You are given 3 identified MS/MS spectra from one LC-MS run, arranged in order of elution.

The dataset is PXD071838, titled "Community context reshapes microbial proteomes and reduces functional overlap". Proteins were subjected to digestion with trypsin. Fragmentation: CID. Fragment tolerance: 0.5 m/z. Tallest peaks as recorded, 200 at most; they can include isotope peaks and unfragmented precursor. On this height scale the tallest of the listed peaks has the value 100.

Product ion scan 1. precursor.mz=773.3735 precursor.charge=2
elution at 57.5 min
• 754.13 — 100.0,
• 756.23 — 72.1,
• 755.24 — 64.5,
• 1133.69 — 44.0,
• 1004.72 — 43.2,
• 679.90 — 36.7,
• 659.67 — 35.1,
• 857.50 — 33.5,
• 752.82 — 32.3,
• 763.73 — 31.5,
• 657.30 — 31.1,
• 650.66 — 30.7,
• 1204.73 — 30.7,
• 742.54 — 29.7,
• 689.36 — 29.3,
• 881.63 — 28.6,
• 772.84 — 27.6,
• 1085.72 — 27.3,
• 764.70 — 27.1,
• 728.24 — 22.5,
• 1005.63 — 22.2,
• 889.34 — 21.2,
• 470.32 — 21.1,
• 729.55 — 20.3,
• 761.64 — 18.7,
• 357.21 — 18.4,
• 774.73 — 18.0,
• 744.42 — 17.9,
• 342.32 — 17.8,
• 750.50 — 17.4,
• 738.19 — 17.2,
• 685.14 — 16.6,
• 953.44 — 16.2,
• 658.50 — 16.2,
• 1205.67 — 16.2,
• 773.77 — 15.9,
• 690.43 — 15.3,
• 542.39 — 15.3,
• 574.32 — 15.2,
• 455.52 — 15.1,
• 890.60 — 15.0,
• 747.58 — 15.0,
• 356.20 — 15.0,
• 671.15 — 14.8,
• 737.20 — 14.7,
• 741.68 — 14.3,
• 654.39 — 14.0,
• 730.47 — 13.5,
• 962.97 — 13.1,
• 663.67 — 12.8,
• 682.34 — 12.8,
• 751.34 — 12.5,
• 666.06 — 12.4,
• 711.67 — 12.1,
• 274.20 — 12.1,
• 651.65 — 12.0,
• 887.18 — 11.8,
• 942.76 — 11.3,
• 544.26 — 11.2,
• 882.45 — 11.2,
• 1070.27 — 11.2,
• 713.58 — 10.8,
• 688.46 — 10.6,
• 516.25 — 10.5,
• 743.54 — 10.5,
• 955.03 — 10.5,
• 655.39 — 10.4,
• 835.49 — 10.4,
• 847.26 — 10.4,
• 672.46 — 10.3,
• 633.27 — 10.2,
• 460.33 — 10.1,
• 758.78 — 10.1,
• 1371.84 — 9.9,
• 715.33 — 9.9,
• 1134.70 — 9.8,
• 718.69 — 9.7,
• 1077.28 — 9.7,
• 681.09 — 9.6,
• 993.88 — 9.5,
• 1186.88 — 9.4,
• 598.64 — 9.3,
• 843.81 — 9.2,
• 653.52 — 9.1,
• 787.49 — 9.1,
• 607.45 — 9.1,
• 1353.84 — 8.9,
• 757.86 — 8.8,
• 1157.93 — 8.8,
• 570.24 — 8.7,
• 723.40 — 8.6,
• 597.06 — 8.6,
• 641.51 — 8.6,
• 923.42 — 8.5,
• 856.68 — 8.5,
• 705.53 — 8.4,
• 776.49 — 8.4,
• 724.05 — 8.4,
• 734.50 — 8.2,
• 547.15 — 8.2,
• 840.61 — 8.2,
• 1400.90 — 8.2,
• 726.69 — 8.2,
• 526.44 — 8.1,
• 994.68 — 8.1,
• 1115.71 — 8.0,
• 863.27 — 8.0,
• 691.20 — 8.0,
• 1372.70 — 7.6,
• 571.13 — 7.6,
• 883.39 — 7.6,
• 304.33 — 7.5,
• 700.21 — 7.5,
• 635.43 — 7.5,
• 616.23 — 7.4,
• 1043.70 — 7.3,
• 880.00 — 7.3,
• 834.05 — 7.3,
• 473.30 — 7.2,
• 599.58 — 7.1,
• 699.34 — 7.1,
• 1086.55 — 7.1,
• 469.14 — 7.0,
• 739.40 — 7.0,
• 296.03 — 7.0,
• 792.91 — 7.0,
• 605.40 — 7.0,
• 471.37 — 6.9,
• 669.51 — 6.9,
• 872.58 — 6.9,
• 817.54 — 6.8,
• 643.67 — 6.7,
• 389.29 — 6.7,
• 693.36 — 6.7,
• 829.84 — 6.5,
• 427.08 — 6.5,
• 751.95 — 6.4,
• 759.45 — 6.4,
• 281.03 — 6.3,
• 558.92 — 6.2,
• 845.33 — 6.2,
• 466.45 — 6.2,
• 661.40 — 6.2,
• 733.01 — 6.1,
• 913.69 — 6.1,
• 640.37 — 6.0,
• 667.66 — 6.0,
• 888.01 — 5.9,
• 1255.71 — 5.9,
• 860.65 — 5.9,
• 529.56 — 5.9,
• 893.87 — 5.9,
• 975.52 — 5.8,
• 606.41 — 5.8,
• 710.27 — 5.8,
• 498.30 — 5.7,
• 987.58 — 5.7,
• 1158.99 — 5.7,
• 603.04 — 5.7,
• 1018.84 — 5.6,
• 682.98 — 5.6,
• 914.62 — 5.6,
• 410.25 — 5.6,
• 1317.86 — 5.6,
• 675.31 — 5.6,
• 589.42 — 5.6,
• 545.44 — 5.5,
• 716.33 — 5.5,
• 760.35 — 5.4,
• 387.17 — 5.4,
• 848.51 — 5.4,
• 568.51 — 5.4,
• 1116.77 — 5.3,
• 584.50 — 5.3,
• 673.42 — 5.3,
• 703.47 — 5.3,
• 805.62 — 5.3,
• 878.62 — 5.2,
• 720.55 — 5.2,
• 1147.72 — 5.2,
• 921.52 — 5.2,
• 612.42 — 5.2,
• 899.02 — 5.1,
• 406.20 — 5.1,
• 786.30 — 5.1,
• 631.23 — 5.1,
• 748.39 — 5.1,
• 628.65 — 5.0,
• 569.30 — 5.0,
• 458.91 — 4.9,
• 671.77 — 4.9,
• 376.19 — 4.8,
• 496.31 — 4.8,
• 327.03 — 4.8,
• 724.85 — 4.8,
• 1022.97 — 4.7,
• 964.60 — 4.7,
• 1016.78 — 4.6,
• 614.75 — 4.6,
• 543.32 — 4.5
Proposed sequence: DIIAEDLSDNADVR [0.99]
Bond coverage: 11 of 13
Protein: S1 motif domain-containing protein (SAMN02745229_02969, A0A1M6AHX5)
Labelled peaks: 274.20 = y(2) | 342.32 = b(3) | 389.29 = y(3) | 460.33 = y(4) | 542.39 = b(5) | 543.32 = b(5) iso1 | 574.32 = y(5) | 657.30 = b(6) | 658.50 = b(6) iso1 | 659.67 = y(12)^2 | 689.36 = y(6) | 690.43 = y(6) iso1 | 776.49 = y(7) | 857.50 = b(8) | 889.34 = y(8) | 1004.72 = y(9) | 1005.63 = y(9) iso1 | 1133.69 = y(10) | 1134.70 = y(10) iso1 | 1204.73 = y(11) | 1205.67 = y(11) iso1

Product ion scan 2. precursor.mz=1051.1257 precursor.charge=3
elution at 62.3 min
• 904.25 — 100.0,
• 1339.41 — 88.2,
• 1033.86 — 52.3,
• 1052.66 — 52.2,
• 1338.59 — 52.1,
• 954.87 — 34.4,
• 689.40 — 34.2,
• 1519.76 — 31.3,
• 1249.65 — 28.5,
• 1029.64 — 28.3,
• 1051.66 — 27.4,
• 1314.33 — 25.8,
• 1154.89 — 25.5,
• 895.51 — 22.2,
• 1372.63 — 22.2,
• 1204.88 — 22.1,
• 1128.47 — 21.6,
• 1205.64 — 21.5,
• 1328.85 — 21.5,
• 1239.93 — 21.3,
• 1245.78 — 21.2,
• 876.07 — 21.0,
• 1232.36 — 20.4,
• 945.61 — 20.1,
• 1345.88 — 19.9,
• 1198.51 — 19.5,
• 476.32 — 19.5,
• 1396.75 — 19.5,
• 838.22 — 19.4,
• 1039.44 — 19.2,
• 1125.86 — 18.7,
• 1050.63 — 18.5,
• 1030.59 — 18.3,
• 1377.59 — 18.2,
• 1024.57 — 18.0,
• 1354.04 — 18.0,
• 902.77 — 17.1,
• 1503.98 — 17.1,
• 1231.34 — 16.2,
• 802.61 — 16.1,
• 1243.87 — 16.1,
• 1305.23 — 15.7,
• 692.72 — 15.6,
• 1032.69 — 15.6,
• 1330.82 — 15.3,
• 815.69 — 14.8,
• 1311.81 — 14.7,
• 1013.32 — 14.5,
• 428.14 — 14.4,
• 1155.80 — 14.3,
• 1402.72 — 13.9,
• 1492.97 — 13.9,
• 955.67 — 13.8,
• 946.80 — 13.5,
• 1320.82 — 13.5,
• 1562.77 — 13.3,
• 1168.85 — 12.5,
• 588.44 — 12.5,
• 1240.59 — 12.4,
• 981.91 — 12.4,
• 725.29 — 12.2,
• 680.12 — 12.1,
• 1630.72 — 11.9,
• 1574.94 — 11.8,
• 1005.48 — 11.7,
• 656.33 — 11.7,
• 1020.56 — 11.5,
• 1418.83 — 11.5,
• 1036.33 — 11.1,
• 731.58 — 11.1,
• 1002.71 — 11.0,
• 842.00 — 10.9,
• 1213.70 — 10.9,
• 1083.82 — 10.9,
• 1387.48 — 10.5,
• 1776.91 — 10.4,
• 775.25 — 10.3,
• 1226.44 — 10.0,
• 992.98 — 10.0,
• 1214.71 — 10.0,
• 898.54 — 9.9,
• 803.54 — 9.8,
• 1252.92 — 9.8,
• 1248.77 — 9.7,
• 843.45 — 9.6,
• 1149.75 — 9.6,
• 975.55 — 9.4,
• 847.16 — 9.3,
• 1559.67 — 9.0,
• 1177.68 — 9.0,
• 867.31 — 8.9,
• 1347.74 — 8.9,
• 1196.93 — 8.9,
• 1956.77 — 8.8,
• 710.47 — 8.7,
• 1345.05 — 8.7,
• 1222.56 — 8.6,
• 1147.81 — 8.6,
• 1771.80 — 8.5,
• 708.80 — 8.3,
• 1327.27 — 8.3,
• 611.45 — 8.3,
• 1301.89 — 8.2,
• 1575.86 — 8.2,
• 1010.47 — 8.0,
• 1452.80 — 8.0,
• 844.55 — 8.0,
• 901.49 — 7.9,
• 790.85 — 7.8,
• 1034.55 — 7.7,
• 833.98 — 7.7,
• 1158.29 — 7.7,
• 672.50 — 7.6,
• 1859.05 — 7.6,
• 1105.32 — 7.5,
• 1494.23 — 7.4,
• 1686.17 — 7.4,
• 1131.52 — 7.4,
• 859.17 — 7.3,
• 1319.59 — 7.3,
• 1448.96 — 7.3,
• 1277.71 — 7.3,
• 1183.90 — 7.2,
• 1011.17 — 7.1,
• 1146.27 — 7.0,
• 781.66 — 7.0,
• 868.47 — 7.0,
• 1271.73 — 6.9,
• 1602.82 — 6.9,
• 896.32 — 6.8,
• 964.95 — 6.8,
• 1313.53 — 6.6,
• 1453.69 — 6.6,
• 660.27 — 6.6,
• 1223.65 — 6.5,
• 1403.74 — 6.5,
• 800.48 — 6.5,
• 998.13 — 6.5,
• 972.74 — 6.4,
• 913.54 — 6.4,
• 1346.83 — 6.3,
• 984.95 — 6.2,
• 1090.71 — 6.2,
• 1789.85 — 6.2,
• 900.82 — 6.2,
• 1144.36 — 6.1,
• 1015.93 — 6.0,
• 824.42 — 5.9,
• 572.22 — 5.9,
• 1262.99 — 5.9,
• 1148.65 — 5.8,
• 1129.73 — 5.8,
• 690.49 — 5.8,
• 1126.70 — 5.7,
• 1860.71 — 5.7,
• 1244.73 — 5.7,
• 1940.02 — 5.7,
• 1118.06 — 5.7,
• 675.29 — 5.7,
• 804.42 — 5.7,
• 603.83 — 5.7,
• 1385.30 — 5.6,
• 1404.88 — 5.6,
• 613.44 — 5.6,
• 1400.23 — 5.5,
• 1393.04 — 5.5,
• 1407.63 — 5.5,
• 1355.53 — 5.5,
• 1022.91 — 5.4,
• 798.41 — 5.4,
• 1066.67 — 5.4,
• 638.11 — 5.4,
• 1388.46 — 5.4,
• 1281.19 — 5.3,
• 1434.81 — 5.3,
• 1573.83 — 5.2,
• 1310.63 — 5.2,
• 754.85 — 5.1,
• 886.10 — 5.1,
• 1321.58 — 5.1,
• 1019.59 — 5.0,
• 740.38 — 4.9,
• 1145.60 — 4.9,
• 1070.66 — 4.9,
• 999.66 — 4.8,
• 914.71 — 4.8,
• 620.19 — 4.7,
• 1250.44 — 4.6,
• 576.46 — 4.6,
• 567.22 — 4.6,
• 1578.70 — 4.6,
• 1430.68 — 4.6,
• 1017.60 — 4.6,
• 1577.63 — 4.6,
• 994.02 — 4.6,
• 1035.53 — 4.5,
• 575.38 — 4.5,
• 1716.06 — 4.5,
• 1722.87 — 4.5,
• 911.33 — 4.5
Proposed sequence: SPDGAVESTGDDLTGGNSDGGDDETLNVDLTK [0.90]
Bond coverage: 17 of 31
Protein: Chemical-damaging agent resistance protein C (cdrC, A0AA37I2N8)
Labelled peaks: 428.14 = b(5) | 476.32 = y(4) | 575.38 = y(5) | 656.33 = b(7) | 689.40 = y(6) | 690.49 = y(6) iso1 | 725.29 = b(8)-18 | 802.61 = y(7) | 803.54 = y(7) iso1 | 847.16 = y(16)^2 | 901.49 = b(10) | 904.25 = y(18)^2 | 945.61 = b(21)^2 or y(19)-18^2 | 954.87 = y(19)^2 | 1011.17 = y(20)^2 | 1032.69 = y(9) | 1125.86 = y(22)^2 | 1131.52 = b(12) | 1154.89 = y(23)^2 | 1204.88 = y(24)^2 | 1226.44 = b(13)-18 | 1248.77 = y(25)^2 | 1319.59 = y(12) | 1338.59 = b(28)^2 | 1402.72 = b(15) | 1403.74 = b(15) iso1 | 1452.80 = b(30)^2

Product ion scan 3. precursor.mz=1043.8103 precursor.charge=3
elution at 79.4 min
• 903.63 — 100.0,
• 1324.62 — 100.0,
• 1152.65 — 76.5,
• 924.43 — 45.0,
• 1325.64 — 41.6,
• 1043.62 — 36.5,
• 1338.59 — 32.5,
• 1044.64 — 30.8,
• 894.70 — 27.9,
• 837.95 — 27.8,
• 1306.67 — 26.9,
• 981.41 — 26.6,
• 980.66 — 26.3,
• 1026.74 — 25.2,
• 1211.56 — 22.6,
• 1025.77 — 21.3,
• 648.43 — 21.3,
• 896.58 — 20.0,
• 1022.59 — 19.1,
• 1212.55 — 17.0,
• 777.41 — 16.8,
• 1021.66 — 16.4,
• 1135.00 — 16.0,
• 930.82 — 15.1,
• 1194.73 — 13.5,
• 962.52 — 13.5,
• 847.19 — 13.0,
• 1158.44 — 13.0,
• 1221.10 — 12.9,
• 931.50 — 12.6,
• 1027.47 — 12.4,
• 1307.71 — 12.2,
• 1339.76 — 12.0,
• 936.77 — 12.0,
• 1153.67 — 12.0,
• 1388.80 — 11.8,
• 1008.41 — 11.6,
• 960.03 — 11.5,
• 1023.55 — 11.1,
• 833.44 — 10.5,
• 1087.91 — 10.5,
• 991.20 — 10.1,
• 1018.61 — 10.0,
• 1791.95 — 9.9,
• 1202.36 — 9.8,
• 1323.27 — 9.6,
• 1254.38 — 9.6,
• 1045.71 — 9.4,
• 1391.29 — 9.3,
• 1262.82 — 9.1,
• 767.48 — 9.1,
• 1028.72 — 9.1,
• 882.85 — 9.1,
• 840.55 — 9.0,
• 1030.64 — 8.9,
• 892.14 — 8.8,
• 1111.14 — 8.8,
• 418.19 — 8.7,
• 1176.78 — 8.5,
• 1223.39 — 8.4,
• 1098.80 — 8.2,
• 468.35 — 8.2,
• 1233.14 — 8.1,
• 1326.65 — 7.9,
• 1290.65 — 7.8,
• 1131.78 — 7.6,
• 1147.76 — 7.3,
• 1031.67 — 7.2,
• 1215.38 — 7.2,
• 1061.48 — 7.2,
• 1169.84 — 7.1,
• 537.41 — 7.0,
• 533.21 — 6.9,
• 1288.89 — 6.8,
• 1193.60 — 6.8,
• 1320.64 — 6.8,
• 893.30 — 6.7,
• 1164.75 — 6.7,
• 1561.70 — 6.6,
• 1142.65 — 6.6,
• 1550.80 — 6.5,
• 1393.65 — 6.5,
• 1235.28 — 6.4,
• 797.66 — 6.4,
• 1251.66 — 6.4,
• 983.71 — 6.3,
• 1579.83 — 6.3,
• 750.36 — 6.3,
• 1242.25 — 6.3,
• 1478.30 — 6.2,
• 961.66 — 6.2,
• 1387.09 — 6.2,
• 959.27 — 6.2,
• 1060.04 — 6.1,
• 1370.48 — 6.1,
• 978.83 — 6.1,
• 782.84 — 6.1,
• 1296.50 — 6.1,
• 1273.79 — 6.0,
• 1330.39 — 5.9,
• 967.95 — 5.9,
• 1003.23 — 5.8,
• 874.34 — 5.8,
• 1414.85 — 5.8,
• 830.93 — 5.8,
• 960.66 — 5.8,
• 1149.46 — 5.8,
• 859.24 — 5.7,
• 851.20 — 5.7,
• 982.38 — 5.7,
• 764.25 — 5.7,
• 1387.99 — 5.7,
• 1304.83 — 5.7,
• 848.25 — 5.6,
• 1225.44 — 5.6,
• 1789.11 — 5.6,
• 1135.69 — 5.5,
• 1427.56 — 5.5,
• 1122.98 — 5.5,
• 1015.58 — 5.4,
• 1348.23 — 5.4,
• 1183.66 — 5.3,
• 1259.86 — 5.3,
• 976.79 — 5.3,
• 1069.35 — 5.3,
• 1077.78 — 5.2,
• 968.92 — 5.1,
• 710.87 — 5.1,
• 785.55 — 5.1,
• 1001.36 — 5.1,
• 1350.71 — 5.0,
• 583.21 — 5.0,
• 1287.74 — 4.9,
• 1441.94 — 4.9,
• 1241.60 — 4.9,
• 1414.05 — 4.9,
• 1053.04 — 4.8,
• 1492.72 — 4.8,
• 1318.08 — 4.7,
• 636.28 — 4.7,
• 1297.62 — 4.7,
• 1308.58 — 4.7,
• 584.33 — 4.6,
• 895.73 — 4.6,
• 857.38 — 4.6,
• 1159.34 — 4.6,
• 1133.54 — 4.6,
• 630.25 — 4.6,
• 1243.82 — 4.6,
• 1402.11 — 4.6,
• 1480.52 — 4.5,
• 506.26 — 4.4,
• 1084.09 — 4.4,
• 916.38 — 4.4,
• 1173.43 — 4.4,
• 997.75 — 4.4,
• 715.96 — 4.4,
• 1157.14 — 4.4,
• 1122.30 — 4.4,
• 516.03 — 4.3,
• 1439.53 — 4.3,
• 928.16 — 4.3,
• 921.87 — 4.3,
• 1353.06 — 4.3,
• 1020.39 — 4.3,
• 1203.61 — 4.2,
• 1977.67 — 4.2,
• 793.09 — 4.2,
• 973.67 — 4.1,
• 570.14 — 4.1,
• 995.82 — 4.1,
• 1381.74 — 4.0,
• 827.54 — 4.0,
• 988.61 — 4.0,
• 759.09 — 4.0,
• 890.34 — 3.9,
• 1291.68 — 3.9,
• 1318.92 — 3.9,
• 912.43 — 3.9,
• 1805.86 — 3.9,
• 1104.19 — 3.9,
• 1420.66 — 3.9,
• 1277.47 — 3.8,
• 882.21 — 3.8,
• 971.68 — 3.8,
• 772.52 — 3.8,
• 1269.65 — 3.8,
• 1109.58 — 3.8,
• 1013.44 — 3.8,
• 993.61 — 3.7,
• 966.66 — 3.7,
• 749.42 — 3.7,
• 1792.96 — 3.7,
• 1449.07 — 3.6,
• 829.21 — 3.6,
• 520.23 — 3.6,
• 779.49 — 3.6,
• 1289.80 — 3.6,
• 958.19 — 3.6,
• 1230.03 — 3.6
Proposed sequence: VMVDESGDTNYLPGTLVSVLDFEDDNER [0.99]
Bond coverage: 14 of 27
Protein: DNA-directed RNA polymerase subunit beta' (rpoC, A0A1M5ZRN0)
Labelled peaks: 418.19 = y(3) | 533.21 = y(4) | 648.43 = y(5) | 777.41 = y(6) | 833.44 = b(8) | 837.95 = b(16)-18^2 | 847.19 = b(16)^2 | 894.70 = y(16)-18^2 | 896.58 = b(17)^2 | 903.63 = y(16)^2 | 924.43 = y(7) | 960.03 = y(17)^2 | 980.66 = b(19)-18^2 | 1098.80 = y(19)^2 | 1152.65 = y(9) | 1153.67 = y(9) iso1 | 1211.56 = b(11) | 1212.55 = b(11) iso1 | 1251.66 = y(10) | 1306.67 = b(12)-18 | 1307.71 = b(12)-18 iso1 | 1320.64 = y(11)-18 | 1324.62 = b(12) | 1325.64 = b(12) iso1 | 1338.59 = y(11) | 1339.76 = y(11) iso1 | 1550.80 = y(13) | 1579.83 = b(15) | 1791.95 = b(17) | 1792.96 = b(17) iso1 | 1805.86 = y(16)